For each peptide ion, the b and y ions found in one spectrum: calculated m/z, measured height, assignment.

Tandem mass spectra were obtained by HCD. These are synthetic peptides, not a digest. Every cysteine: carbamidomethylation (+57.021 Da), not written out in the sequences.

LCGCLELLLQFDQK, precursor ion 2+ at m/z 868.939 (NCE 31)
[147.113, 97] "y1"
[274.122, 756] "b2"
[275.171, 425] "y2"
[331.143, 325] "b3"
[390.198, 391] "y3"
[491.174, 382] "b4"
[537.267, 743] "y4"
[604.258, 83] "b5"
[665.325, 731] "y5"
[733.301, 328] "b6"
[778.409, 999] "y6"
[812.397, 19] "y13(2+)"
[846.385, 340] "b7"
[891.493, 831] "y7"
[959.469, 207] "b8"
[1004.578, 796] "y8"
[1072.553, 48] "b9"
[1133.620, 779] "y9"
[1246.704, 463] "y10"
[1406.735, 115] "y11"
[1463.756, 711] "y12"

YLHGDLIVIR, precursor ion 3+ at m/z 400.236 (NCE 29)
[175.119, 258] "y1"
[194.139, 32] "y3(2+)"
[250.681, 4] "y4(2+)"
[277.155, 4] "b2"
[288.203, 301] "y2"
[293.635, 38] "b5(2+)"
[350.177, 3] "b6(2+)"
[387.271, 999] "y3"
[414.214, 76] "b3"
[461.777, 29] "y8(2+)"
[471.235, 17] "b4"
[500.355, 119] "y4"
[586.262, 266] "b5"
[613.440, 13] "y5"
[699.346, 334] "b6"
[785.488, 28] "y7"
[812.430, 34] "b7"

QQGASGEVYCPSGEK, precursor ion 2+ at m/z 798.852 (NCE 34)
[147.113, 92] "y1"
[257.124, 94] "b2"
[276.155, 28] "y2"
[314.146, 34] "b3"
[333.177, 178] "y3"
[385.183, 22] "b4"
[420.209, 125] "y4"
[517.262, 999] "y5"
[677.292, 365] "y6"
[840.356, 327] "y7"
[939.424, 162] "y8"
[1068.467, 48] "y9"
[1080.442, 8] "b10"
[1125.488, 139] "y10"
[1212.520, 140] "y11"
[1283.557, 26] "y12"
[1340.579, 106] "y13"

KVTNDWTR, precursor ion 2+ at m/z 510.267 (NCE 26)
[175.119, 48] "y1"
[228.171, 113] "b2"
[276.167, 22] "y2"
[329.218, 21] "b3"
[396.685, 5] "y6(2+)"
[443.261, 6] "b4"
[446.220, 13] "y7(2+)"
[462.246, 167] "y3"
[558.288, 66] "b5"
[577.273, 62] "y4"
[691.316, 115] "y5"
[744.367, 6] "b6"
[792.363, 999] "y6"
[845.415, 13] "b7"
[891.432, 445] "y7"

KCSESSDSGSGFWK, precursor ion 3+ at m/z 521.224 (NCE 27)
[147.113, 334] "y1"
[188.586, 7] "b3(2+)"
[253.107, 48] "b4(2+)"
[269.145, 15] "y4(2+)"
[289.133, 84] "b2"
[296.623, 95] "b5(2+)"
[312.661, 112] "y5(2+)"
[333.192, 304] "y2"
[341.171, 20] "y6(2+)"
[384.687, 125] "y7(2+)"
[397.653, 112] "b7(2+)"
[441.169, 127] "b8(2+)"
[442.201, 31] "y8(2+)"
[469.680, 17] "b9(2+)"
[480.261, 140] "y3"
[485.717, 17] "y9(2+)"
[505.208, 450] "b4"
[513.196, 13] "b10(2+)"
[537.282, 558] "y4"
[592.240, 376] "b5"
[624.314, 573] "y5"
[679.272, 260] "b6"
[681.336, 999] "y6"
[708.280, 25] "b13(2+)"
[768.367, 677] "y7"
[794.299, 581] "b7"
[881.331, 51] "b8"
[883.394, 228] "y8"
[938.352, 66] "b9"
[970.427, 46] "y9"
[1082.406, 29] "b11"

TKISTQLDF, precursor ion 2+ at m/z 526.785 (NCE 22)
[166.086, 999] "y1"
[230.150, 497] "b2"
[281.113, 907] "y2"
[343.234, 154] "b3"
[386.732, 105] "b7(2+)"
[394.197, 176] "y3"
[430.266, 172] "b4"
[444.245, 498] "b8(2+)"
[522.256, 85] "y4"
[531.314, 73] "b5"
[623.304, 130] "y5"
[659.372, 386] "b6"
[710.336, 63] "y6"
[772.456, 836] "b7"
[823.420, 470] "y7"
[887.483, 983] "b8"

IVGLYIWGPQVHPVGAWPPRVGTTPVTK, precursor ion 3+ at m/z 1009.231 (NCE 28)
[147.113, 169] "y1"
[213.160, 336] "b2"
[248.160, 273] "y2"
[270.181, 968] "b3"
[383.265, 220] "b4"
[444.282, 155] "y4"
[546.329, 390] "b5"
[659.413, 92] "b6"
[831.970, 336] "y16(2+)"
[845.492, 75] "b7"
[900.499, 206] "y17(2+)"
[1062.589, 540] "y20(2+)"
[1091.100, 999] "y21(2+)"
[1152.674, 462] "y11"
[1184.140, 933] "y22(2+)"
[1240.682, 539] "y23(2+)"
[1241.181, 671] "b23(2+)"
[1322.213, 399] "y24(2+)"
[1338.753, 96] "y12"
[1407.266, 162] "y26(2+)"
[1466.811, 126] "y14"
[1662.933, 662] "y16"
[1799.991, 106] "y17"

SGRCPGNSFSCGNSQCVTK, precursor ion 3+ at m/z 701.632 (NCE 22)
[147.113, 153] "y1"
[248.160, 311] "y2"
[347.229, 141] "y3"
[408.674, 279] "b8(2+)"
[461.193, 152] "b4"
[482.209, 550] "b9(2+)"
[525.725, 373] "b10(2+)"
[527.226, 399] "y9(2+)"
[570.742, 473] "y10(2+)"
[605.740, 144] "b11(2+)"
[691.272, 169] "b13(2+)"
[722.350, 302] "y6"
[729.310, 337] "b7"
[816.342, 327] "b8"
[821.851, 143] "y15(2+)"
[836.393, 276] "y7"
[893.415, 776] "y8"
[928.367, 189] "b17(2+)"
[963.410, 413] "b9"
[1050.442, 258] "b10"
[1053.445, 538] "y9"
[1140.477, 999] "y10"